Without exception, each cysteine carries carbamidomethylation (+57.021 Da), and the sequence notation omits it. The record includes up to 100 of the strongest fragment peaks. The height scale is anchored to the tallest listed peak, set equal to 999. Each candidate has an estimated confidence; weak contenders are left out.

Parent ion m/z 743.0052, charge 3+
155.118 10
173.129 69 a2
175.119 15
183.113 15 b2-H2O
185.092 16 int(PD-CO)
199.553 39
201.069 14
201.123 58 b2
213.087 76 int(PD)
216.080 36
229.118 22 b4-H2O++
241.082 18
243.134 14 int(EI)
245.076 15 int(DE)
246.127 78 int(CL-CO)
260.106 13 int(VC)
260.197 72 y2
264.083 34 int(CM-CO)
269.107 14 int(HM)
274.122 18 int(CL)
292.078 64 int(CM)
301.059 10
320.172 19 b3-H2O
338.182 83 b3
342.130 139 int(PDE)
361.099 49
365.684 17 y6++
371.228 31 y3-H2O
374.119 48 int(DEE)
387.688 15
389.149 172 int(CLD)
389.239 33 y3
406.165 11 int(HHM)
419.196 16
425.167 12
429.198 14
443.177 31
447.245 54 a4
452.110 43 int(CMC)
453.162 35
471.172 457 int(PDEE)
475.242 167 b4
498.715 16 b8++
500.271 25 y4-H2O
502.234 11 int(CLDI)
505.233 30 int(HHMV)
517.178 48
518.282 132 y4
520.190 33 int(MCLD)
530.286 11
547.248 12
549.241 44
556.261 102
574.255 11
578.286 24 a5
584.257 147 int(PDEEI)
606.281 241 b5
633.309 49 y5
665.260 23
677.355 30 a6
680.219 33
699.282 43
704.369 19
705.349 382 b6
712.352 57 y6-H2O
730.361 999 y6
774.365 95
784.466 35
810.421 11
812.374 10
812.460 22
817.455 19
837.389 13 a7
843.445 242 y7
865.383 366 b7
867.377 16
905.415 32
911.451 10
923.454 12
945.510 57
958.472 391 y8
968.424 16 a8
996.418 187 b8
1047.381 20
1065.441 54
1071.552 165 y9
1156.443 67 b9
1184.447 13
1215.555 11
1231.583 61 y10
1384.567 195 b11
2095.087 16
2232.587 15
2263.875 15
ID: SIHHMVCMCLDIPDEEIK
Estimated confidence: firm, 99%
Not ruled out: none close
Modifications: only the fixed ones
Molecular formula: C93H151N25O30S4
Precursor mass error: -0.2 ppm
Cleavages seen: 15 of 17
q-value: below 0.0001
Neutral mass: 2225.994 Da
Residues the ladder does not order: S1-I2, I17-K18

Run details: Origin (species): Schistosoma mansoni. Sample details: material: esophageal fragment; time: adult, 45 days after mouse infection. The sample was digested using trypsin.